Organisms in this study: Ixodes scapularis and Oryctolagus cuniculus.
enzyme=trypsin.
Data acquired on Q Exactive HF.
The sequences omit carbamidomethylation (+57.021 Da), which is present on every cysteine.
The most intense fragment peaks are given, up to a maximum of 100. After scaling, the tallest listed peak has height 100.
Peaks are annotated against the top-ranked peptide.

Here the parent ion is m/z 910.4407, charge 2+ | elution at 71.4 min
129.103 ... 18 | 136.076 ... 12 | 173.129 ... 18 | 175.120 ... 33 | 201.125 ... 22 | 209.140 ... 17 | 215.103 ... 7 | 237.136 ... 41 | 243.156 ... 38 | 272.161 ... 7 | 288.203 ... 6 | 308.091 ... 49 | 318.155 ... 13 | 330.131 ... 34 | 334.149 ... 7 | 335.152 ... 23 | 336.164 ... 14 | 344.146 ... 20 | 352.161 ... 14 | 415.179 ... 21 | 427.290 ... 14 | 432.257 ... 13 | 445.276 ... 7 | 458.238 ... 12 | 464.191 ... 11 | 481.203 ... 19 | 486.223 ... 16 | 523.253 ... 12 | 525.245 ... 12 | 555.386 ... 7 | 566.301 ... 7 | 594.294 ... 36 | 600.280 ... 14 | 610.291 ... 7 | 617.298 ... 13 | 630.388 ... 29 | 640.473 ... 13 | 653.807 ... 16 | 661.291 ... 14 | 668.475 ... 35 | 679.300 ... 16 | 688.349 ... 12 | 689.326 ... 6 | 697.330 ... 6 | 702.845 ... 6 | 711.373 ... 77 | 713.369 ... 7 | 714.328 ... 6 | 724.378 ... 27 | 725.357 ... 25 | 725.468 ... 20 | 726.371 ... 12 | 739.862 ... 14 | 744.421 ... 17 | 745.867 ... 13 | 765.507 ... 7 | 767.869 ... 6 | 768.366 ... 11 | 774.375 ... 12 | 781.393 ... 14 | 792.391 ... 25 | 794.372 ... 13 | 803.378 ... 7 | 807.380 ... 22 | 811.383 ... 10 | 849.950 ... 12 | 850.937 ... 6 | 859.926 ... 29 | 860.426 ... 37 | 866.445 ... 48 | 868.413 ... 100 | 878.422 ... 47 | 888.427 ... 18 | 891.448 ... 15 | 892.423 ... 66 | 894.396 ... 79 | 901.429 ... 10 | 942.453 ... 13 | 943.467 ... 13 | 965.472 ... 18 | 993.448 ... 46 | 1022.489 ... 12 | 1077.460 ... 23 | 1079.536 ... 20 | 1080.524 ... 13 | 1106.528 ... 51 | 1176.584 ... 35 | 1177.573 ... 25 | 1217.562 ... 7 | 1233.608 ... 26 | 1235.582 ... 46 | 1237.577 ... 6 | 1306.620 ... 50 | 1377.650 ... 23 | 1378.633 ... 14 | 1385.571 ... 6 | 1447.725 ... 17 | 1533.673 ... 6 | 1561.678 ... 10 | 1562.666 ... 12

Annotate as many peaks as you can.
{"175.120": "y1", "335.152": "y2", "464.191": "y3", "807.380": "y6", "878.422": "y7", "993.448": "y8", "1106.528": "y9", "1235.582": "y10", "1306.620": "y11", "653.807": "y11 2+", "1377.650": "y12", "689.326": "y12 2+", "745.867": "y13 2+", "803.378": "y14 2+", "215.103": "b2", "330.131": "b3", "714.328": "b7", "942.453": "b9", "1217.562": "y10-H2O", "794.372": "y14-H2O 2+", "901.429": "p-H2O 2+", "344.146": "int. DDL"}

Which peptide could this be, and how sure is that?
VDDLAAELDASQKECR, probability 90%

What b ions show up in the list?
b2, b3, b7 and b9.

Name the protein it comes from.
Putative myosin class i heavy chain (A0A4D5S0C3, Ixodes scapularis), residues 1455 to 1470.